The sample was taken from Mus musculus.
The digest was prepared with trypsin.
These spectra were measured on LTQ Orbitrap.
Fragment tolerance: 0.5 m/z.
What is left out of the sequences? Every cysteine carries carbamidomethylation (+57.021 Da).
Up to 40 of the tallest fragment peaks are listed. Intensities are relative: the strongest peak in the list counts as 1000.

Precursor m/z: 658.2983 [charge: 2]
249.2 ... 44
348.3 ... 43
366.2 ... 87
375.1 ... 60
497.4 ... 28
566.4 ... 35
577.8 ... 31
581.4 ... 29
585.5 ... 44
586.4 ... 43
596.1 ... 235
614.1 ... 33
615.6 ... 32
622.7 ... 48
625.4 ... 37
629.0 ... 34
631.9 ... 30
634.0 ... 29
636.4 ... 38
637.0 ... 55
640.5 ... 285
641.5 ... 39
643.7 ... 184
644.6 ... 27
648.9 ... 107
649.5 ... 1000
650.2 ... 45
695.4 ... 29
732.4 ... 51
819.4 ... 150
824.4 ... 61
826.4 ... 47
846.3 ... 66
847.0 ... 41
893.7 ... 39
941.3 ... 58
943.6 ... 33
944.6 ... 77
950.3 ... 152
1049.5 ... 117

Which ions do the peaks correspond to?
y3 +NNK 375.1
y6 +EID 732.4
y7 +S 819.4
y8 +M 950.3
y9 +V 1049.5
b3 +EHV 366.2
b4 +M 497.4
b7 +SEI 826.4
b8 +D 941.3
b2-H2O 249.2
b6-H2O 695.4
precursor-H2O²⁺ 649.5

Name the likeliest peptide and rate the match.
EHVMSEIDNNK
Match confidence: confident, 99%